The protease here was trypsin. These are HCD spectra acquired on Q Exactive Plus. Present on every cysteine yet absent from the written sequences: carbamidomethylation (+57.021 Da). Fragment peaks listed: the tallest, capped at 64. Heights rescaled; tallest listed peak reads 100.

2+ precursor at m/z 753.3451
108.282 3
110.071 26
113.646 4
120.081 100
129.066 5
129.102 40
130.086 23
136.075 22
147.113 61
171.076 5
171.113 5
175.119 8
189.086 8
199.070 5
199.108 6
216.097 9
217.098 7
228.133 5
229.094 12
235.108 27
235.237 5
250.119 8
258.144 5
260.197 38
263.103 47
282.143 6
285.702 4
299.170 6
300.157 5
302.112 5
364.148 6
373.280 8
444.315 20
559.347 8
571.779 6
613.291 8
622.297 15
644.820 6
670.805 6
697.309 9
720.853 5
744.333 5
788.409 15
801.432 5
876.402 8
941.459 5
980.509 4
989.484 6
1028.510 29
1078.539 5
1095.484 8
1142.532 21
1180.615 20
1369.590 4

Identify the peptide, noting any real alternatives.
FDTNSH(ox)NDDALLK
Assignment confidence: 0.90
Lower-ranked matches: none close

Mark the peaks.
y1 147.113
y2 260.197
y3 373.280
y4 444.315
y5 559.347
y7 788.409
y8 941.459
y9 1028.510
y10 1142.532
y10²⁺ 571.779
y11²⁺ 622.297
b2 263.103
b3 364.148
y1-H2O 129.102
y1-NH3 130.086
y11-H2O²⁺ 613.291
y12-H2O²⁺ 670.805
a2 235.108
prec-H2O²⁺ 744.333
internal-TN 216.097
internal-DAL 300.157
immonium H 110.071
immonium F 120.081